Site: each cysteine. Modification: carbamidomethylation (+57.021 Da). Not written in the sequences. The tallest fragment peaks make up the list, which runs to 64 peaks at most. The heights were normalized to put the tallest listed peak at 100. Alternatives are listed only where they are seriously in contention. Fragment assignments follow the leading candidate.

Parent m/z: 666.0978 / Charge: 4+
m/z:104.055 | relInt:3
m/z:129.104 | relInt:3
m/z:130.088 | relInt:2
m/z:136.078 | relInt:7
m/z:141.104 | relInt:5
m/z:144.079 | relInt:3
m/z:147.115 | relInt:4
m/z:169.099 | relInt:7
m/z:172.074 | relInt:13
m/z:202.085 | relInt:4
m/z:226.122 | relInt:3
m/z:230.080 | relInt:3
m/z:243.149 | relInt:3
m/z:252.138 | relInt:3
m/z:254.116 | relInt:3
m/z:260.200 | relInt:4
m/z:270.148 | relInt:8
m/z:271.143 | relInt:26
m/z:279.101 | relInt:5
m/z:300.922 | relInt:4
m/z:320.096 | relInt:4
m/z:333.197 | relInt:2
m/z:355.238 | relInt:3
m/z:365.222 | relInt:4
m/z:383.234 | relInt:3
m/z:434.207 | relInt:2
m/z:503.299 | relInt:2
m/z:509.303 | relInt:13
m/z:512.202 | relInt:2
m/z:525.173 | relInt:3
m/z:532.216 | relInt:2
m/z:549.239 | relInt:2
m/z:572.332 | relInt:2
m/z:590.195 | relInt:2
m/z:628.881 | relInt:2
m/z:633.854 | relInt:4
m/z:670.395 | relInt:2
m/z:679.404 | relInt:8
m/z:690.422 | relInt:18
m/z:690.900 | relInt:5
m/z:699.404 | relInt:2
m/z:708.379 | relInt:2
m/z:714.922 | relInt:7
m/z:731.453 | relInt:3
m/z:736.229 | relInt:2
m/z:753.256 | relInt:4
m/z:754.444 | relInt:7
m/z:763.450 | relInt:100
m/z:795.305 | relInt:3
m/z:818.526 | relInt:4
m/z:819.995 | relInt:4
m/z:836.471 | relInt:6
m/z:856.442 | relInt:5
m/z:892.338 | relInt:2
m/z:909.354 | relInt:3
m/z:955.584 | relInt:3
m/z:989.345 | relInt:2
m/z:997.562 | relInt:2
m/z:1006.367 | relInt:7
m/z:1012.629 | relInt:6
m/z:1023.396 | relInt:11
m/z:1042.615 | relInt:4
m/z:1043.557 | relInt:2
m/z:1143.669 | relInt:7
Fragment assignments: 104.06 [imm M], 129.10 [y_1-H2O], 130.09 [y_1-NH3], 136.08 [imm Y], 141.10 [internal PA-CO], 144.08 [a_2], 147.12 [y_1], 169.10 [internal PA], 172.07 [b_2], 202.09 [internal DN-CO], 230.08 [internal DN], 243.15 [a_3], 252.14 [internal PAT-H2O], 254.12 [b_3-NH3], 260.20 [y_2], 270.15 [internal PAT], 271.14 [b_3], 279.10 [internal YD], 383.23 [internal IPAT], 434.21 [b_4], 509.30 [y_14+++], 525.17 [internal YDMD], 532.22 [b_5-NH3], 549.24 [b_5], 572.33 [y_10++], 628.88 [y_11++], 670.40 [y_12-H2O++], 679.40 [y_12++], 690.42 [y_6], 714.92 [y_13++], 754.44 [y_14-H2O++], 763.45 [y_14++], 795.31 [b_7], 818.53 [y_7], 820.00 [y_15++], 909.35 [b_8], 955.58 [y_8], 1006.37 [b_9-NH3], 1023.40 [b_9], 1042.62 [y_9], 1143.67 [y_10]
Rank 1: NGVYDMDNNIPATITSHKPGYLIK
Match probability: 0.99
Other contenders: none close
Molecular formula: C118H185N31O37S; Theoretical neutral mass: 2660.3268 Da; Share of listed intensity explained: 81%; Bonds covered: 18 of 23; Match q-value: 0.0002; Source protein: Formate acetyltransferase (pflB, A0AAW9KBM5); Taxon: Carnobacterium maltaromaticum; Precursor neutral mass: 2660.362 Da; Order taken from the database: N1-G2, M6-D7, P19-L22

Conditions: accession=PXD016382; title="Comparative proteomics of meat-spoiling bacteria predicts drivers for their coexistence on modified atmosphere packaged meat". Experimental condition: material: bacterial cells; medium: meat simulation medium; time: exponential growth phase. The digest was prepared with trypsin. The instrument was Q Exactive HF-X, and the fragmentation method was HCD.